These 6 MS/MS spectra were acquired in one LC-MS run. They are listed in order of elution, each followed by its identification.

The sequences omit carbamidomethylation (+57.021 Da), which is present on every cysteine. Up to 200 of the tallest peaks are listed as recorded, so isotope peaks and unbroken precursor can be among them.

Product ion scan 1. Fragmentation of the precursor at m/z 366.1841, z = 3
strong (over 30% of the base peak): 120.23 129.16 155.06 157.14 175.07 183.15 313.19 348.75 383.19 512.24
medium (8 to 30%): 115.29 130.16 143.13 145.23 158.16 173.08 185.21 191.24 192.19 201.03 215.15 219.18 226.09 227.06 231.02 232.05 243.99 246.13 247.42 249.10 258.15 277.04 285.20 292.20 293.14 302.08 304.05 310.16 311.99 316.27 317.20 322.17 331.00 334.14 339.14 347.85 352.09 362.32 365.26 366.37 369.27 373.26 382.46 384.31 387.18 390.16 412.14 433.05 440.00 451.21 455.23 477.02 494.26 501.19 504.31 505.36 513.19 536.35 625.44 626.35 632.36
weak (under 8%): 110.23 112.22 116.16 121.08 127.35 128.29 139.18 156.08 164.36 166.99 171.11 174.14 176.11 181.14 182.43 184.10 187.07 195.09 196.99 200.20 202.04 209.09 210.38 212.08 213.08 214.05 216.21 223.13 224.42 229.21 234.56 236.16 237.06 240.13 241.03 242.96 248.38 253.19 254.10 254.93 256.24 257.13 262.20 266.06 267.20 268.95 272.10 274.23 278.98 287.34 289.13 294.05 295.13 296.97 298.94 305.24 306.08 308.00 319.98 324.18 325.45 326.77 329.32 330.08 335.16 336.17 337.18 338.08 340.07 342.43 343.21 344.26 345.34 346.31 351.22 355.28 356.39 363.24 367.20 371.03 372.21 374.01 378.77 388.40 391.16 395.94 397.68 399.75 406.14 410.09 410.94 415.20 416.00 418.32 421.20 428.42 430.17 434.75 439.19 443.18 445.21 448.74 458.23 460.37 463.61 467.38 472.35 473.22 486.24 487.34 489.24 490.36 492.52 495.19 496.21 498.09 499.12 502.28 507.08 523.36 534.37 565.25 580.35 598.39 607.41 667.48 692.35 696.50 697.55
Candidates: {"EAEAAIEHAR": 0.99}
Formula: C45H73N15O17
Monoisotopic mass: 1095.5309 Da
Share of listed intensity explained: 20%
Assigned peaks:
- y1-H2O, 157.14
- a2, 173.08
- y1, 175.07
- b2, 201.03
- y2, 246.13
- b6++, 293.14
- a3, 302.08
- y5++, 313.19
- y6++, 348.75
- y3, 383.19
- y4-H2O, 494.26
- y4, 512.24
- y4 iso1, 513.19

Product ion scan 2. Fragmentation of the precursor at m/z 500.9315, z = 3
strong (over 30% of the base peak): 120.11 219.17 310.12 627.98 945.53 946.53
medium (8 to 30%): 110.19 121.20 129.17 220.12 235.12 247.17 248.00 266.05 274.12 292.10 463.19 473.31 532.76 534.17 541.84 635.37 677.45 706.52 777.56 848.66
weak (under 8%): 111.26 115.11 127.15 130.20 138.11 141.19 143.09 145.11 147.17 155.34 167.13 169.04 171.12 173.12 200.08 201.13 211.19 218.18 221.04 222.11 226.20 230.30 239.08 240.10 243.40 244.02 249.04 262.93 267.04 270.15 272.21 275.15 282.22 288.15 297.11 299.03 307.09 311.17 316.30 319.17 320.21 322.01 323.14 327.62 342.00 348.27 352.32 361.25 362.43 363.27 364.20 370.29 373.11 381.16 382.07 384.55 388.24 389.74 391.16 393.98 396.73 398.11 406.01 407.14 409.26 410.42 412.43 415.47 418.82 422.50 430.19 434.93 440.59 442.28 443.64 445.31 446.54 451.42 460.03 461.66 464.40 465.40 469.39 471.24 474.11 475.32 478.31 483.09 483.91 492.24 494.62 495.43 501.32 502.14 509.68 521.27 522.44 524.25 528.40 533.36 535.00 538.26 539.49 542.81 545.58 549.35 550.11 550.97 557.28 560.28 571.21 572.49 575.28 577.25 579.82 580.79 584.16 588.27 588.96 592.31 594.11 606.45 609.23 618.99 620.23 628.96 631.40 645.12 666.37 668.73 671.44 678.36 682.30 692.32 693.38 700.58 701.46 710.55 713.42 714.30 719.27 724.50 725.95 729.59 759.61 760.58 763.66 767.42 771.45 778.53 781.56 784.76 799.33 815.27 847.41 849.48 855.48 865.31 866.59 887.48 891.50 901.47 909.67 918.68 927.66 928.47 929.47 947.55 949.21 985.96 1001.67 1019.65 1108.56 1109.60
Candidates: {"FVATHPAAATAGSTAK": 0.99}
Formula: C66H105N19O21
Monoisotopic mass: 1499.7732 Da
Share of listed intensity explained: 53%
Assigned peaks:
- imm(H), 110.19
- imm(F), 120.11
- y1-H2O, 129.17
- y1, 147.17
- y2, 218.18
- a2, 219.17
- b2, 247.17
- y3, 319.17
- y5, 463.19
- y11++, 473.31
- y12-H2O++, 532.76
- y6, 534.17
- y6 iso1, 535.00
- y12++, 541.84
- y14++, 627.98
- y7, 635.37
- y15++, 677.45
- y8 or b7-H2O, 706.52
- y9, 777.56
- y9 iso1, 778.53
- y10, 848.66
- y10 iso1, 849.48
- b9, 866.59
- y11, 945.53
- y11 iso1, 946.53

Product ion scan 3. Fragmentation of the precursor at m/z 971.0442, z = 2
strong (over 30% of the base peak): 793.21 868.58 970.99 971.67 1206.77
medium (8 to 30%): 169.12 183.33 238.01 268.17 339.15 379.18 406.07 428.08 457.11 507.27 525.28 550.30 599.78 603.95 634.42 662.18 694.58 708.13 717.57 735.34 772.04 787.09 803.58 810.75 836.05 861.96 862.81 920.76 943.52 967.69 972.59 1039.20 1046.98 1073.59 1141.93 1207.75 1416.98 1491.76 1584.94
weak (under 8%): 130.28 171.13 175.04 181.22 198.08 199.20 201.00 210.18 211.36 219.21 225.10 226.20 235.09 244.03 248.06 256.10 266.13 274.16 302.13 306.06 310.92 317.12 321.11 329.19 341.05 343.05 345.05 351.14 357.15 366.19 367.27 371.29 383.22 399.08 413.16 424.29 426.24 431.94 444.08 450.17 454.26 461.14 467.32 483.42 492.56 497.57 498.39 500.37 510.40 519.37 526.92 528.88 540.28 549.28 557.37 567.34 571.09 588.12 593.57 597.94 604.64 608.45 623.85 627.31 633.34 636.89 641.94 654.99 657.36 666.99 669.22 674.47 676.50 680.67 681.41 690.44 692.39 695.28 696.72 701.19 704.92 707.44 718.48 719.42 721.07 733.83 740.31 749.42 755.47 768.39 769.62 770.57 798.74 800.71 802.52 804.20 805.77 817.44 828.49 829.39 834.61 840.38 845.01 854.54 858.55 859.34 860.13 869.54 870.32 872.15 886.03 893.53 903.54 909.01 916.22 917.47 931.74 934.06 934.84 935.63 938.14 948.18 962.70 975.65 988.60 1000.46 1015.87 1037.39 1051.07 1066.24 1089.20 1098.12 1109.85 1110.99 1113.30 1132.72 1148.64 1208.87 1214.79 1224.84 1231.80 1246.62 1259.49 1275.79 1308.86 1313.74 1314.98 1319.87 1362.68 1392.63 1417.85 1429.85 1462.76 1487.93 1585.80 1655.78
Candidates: {"TPSAPAPIPAAVPPETVVAR": 0.99}
Formula: C88H145N23O26
Monoisotopic mass: 1940.0731 Da
Share of listed intensity explained: 31%
From protein: Parvulin-like PPIase (BK022_07990, A0A1S1P6Y4)
Species: Methylorubrum extorquens
Assigned peaks:
- a2, 171.13
- y1, 175.04
- b3-H2O, 268.17
- a4, 329.19
- b4-H2O, 339.15
- b4, 357.15
- b5, 454.26
- b6-H2O, 507.27
- b6, 525.28
- y12++, 603.95
- y6, 674.47
- a8, 707.44
- b8-H2O, 717.57
- b8-H2O iso1, 718.48
- b8, 735.34
- y16++, 793.21
- y8, 868.58
- y8 iso1, 869.54
- b10, 903.54
- y19++, 920.76
- y9, 967.69
- b12, 1073.59
- y12, 1206.77
- y12 iso1, 1207.75
- y13, 1319.87
- y14, 1416.98
- y14 iso1, 1417.85
- y15, 1487.93
- y16, 1584.94
- y16 iso1, 1585.80

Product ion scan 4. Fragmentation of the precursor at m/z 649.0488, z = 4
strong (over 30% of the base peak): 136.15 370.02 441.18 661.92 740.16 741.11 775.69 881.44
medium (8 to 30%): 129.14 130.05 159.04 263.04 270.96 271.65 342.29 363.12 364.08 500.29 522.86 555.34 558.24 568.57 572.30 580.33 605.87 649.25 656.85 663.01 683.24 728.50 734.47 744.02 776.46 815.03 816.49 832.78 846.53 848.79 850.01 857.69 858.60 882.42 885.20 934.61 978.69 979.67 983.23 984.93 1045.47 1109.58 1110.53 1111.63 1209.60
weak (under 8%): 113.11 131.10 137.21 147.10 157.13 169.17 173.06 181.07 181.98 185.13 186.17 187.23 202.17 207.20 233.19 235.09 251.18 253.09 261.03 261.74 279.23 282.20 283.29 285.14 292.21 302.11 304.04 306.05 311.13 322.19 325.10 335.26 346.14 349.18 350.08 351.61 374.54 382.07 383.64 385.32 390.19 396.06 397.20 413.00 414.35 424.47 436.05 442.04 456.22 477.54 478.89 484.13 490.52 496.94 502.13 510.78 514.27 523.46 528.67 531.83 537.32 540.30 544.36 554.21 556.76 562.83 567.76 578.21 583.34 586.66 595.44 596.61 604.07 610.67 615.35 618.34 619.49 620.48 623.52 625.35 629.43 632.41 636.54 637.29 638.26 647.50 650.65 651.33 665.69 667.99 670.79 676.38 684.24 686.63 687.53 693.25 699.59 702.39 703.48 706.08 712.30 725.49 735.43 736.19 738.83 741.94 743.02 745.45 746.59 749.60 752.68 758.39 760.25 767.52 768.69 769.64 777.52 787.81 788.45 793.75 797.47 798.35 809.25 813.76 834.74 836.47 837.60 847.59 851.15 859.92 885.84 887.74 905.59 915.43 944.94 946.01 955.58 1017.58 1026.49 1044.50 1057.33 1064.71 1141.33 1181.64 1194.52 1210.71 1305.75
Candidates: {"TPHDEWDYAGVNVMMLSEQKDK": 0.99}
Formula: C112H169N29O38S2
Monoisotopic mass: 2592.1625 Da
Share of listed intensity explained: 33%
Assigned peaks:
- y1-H2O, 129.14
- imm(Y), 136.15
- y1, 147.10
- imm(W), 159.04
- b7++, 441.18
- y4-H2O, 500.29
- b8++, 522.86
- y9++, 555.34
- b9++, 558.24
- b5, 580.33
- y11++, 661.92
- y6, 734.47
- y6 iso1, 735.43
- y13++, 740.16
- y14++, 775.69
- b7, 881.44
- b7 iso1, 882.42
- y8, 978.69
- y8 iso1, 979.67
- b8, 1044.50
- y9, 1109.58
- y9 iso1, 1110.53

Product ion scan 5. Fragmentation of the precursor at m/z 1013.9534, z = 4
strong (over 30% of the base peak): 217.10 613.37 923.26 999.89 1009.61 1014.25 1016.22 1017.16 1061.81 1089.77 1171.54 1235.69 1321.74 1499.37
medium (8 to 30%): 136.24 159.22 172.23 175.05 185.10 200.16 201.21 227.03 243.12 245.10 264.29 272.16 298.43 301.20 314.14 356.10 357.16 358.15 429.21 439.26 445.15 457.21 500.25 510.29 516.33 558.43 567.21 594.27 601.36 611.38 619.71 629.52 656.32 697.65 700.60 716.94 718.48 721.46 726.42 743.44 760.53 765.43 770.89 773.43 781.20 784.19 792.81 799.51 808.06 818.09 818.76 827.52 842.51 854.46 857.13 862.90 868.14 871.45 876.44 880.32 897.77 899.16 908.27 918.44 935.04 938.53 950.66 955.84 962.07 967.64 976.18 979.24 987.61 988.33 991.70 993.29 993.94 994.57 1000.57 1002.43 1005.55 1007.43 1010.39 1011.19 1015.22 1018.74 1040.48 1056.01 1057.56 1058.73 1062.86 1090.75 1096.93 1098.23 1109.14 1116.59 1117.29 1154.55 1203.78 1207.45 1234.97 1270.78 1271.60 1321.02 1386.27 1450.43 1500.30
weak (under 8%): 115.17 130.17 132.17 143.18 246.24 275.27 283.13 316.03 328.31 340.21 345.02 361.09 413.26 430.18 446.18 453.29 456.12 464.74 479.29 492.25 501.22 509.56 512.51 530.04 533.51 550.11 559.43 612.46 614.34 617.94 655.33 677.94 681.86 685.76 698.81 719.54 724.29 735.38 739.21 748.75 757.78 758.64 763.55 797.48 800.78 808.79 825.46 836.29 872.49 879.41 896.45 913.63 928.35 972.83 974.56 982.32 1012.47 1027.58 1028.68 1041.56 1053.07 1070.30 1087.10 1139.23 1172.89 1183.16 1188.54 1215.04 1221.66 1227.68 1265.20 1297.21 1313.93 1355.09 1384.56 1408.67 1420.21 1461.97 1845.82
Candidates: {"MLLAEANQWPEETAQYFGEGDECHMAFHFPLMPR": 0.99}
Formula: C181H258N46O53S4
Monoisotopic mass: 4051.7790 Da
Share of listed intensity explained: 33%
From protein: Maltokinase (treS, A0A1S1P8L9)
Species: Methylorubrum extorquens
Assigned peaks:
- imm(Y), 136.24
- imm(W), 159.22
- y1, 175.05
- a2, 217.10
- b2-H2O, 227.03
- b2, 245.10
- y2, 272.16
- b3-H2O, 340.21
- b3, 358.15
- b4, 429.21
- y4, 516.33
- y9++ or b5, 558.43
- b6-H2O, 611.38
- b6-H2O iso1, 612.46
- y5, 613.37
- y5 iso1, 614.34
- b7, 743.44
- y6, 760.53
- y19+++, 781.20
- b8-NH3, 854.46
- b8, 871.45
- b8 iso1, 872.49
- y7-H2O, 879.41
- y15++, 923.26
- y16++, 987.61
- y25+++, 999.89
- p-H2O++++, 1009.61
- y17++, 1016.22
- b18++ or b9-NH3, 1040.48
- b9, 1057.56
- b9 iso1, 1058.73
- y26+++, 1061.81
- y18++, 1089.77
- b10, 1154.55
- y20++, 1234.97
- y21++, 1270.78
- y22++, 1321.02
- y24++, 1450.43

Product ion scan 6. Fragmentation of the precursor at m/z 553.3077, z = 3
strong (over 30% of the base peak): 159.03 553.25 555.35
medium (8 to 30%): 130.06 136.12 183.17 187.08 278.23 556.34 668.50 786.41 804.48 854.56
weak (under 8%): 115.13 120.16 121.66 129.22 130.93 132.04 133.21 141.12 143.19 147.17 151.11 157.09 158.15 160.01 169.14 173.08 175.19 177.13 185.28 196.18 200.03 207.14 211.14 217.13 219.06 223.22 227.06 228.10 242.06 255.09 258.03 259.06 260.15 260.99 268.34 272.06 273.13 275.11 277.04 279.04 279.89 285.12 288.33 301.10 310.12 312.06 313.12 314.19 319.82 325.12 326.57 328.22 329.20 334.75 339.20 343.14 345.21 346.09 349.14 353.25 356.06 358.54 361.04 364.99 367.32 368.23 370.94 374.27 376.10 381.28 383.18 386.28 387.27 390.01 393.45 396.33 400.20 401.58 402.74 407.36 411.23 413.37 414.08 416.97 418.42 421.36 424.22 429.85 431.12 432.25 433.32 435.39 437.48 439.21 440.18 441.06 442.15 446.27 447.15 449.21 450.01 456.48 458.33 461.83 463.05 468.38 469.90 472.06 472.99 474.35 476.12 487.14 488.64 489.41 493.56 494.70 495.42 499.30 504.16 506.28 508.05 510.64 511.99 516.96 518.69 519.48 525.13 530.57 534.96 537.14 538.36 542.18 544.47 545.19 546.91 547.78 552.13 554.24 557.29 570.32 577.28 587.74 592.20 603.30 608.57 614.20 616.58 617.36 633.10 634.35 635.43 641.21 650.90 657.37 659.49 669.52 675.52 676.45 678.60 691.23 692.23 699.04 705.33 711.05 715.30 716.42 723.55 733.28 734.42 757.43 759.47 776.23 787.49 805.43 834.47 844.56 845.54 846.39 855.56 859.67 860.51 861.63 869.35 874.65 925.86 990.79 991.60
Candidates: {"QEAAGIYAWLPLGLR": 0.99}
Formula: C78H120N20O20
Monoisotopic mass: 1656.8988 Da
Share of listed intensity explained: 39%
From protein: Proline--tRNA ligase (proS, A9W1L5)
Species: Methylorubrum extorquens
Assigned peaks:
- imm(Y), 136.12
- imm(W), 159.03
- y1, 175.19
- y5++, 278.23
- b3, 329.20
- y3, 345.21
- b4, 400.20
- y4, 458.33
- y5, 555.35
- y5 iso1, 556.34
- b6, 570.32
- y6, 668.50
- y6 iso1, 669.52
- b8-H2O, 786.41
- b8-H2O iso1, 787.49
- b8, 804.48
- b8 iso1, 805.43
- y7, 854.56
- y7 iso1, 855.56

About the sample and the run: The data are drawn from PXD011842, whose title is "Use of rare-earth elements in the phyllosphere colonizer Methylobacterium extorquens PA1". Sample from Methylorubrum extorquens PA1. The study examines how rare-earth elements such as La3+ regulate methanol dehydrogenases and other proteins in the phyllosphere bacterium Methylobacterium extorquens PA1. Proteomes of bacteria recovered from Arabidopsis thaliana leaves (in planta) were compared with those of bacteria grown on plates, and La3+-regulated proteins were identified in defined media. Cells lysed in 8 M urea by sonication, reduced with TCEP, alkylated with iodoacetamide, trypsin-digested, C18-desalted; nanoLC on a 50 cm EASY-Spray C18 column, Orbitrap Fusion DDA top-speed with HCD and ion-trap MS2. The enzyme used for digestion was trypsin. Mass spectrometer: Orbitrap Fusion. Fragmentation method: HCD. The fragment scans are low resolution (about ±0.5 m/z).